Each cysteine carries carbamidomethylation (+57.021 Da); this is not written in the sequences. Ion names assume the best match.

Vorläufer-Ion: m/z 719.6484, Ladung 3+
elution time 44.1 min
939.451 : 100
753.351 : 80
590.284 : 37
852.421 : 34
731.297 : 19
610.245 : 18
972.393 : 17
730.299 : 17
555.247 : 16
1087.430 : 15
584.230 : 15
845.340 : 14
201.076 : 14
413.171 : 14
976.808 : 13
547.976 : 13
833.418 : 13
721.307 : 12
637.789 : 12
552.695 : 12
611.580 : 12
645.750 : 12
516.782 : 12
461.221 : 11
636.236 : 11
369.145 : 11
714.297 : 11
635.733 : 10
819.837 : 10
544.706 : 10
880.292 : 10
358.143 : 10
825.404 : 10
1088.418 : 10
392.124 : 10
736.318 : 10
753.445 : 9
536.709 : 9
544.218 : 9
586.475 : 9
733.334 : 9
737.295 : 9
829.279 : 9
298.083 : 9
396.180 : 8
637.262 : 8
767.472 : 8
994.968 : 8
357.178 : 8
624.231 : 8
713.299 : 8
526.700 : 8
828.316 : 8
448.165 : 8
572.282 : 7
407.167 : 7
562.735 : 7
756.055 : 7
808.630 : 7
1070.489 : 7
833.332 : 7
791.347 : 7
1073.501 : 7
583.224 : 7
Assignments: 590.28 -> y5, 753.35 -> y6 +Y, 852.42 -> y7 +V, 939.45 -> y8 +S, 1070.49 -> y9 +M, 583.22 -> b5, 730.30 -> b6 +F, 972.39 -> b8 +NQ, 1087.43 -> b9 +D, 544.22 -> b9^2, 572.28 -> y5-H2O, 736.32 -> y6-NH3, 461.22 -> y8-H2O^2
Ranking:
1. MNEHAFNQDMSVYNTAER | probable, 90%
Molecular formula: C89H133N27O32S2
Monoisotopic mass: 2155.9051 Da
Precursor mass error: +8.4 ppm
Matched intensity: 40%
Backbone bonds with an ion: 8 of 17
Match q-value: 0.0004
Observed mass: 2155.923 Da
Order taken from the database: M1-A5, N7-Q8, N14-R18

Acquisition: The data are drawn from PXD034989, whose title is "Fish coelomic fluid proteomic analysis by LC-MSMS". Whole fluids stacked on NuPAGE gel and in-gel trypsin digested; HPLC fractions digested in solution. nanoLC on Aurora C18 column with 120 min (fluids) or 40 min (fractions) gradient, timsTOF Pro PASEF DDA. Cleavage enzyme: trypsin. What were the spectra measured on? timsTOF Pro.